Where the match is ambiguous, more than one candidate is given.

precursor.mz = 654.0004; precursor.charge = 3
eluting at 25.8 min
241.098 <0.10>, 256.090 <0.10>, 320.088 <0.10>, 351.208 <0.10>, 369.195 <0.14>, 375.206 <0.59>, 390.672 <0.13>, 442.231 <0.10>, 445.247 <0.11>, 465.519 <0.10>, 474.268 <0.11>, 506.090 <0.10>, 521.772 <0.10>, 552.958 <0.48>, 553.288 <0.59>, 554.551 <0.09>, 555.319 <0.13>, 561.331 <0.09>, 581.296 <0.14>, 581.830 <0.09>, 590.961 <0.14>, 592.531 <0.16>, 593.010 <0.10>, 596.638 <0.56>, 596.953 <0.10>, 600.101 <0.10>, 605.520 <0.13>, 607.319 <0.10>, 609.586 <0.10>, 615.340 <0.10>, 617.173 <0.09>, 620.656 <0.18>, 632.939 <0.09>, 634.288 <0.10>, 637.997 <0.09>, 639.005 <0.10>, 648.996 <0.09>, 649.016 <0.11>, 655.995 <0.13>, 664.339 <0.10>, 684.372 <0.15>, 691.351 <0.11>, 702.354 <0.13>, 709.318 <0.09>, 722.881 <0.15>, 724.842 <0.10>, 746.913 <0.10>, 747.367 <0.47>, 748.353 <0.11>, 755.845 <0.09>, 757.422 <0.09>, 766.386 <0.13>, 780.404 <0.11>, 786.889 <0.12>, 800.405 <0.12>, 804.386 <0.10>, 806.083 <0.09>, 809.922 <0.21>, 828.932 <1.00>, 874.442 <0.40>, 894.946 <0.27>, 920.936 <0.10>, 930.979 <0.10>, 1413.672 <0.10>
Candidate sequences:
  ATMPSEKIQNLGSEVPMK: 0.90
PTMs: none
Formula: C83H142N22O28S2
Monoisotopic mass: 1958.9805 Da
Mass error: -0.6 ppm
Matched intensity: 39%
Species: Cicer arietinum
Specificity: one end was not made by the enzyme
Fragment ions:
241.098 <0.10> "?", 256.090 <0.10> "?", 320.088 <0.10> "?", 351.208 <0.10> "?", 369.195 <0.14> "?", 375.206 <0.59> "y3", 390.672 <0.13> "?", 442.231 <0.10> "int PSEK", 445.247 <0.11> "?", 465.519 <0.10> "?", 474.268 <0.11> "y4", 506.090 <0.10> "?", 521.772 <0.10> "?", 552.958 <0.48> "y15³⁺", 553.288 <0.59> "y15³⁺ isotope", 554.551 <0.09> "?", 555.319 <0.13> "?", 561.331 <0.09> "?", 581.296 <0.14> "?", 581.830 <0.09> "?", 590.961 <0.14> "?", 592.531 <0.16> "?", 593.010 <0.10> "?", 596.638 <0.56> "y16³⁺", 596.953 <0.10> "?", 600.101 <0.10> "?", 605.520 <0.13> "?", 607.319 <0.10> "b11²⁺", 609.586 <0.10> "?", 615.340 <0.10> "?", 617.173 <0.09> "?", 620.656 <0.18> "?", 632.939 <0.09> "?", 634.288 <0.10> "?", 637.997 <0.09> "?", 639.005 <0.10> "?", 648.996 <0.09> "?", 649.016 <0.11> "?", 655.995 <0.13> "?", 664.339 <0.10> "?", 684.372 <0.15> "?", 691.351 <0.11> "?", 702.354 <0.13> "?", 709.318 <0.09> "?", 722.881 <0.15> "?", 724.842 <0.10> "?", 746.913 <0.10> "?", 747.367 <0.47> "y7", 748.353 <0.11> "?", 755.845 <0.09> "?", 757.422 <0.09> "?", 766.386 <0.13> "?", 780.404 <0.11> "y14²⁺", 786.889 <0.12> "?", 800.405 <0.12> "?", 804.386 <0.10> "?", 806.083 <0.09> "?", 809.922 <0.21> "?", 828.932 <1.00> "y15²⁺", 874.442 <0.40> "?", 894.946 <0.27> "?", 920.936 <0.10> "?", 930.979 <0.10> "?", 1413.672 <0.10> "?"

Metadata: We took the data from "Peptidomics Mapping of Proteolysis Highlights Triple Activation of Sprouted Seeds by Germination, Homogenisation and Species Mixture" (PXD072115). The study examines how germination, homogenisation of sprouts and co-incubation of homogenates from different species enhance proteolysis of seed proteins. Peptides released from chickpea, lentil, mung bean and broccoli were profiled in soaked seeds, sprouted seeds, and homogenised sprouts incubated alone or mixed with other species. MS used: timsTOF Pro.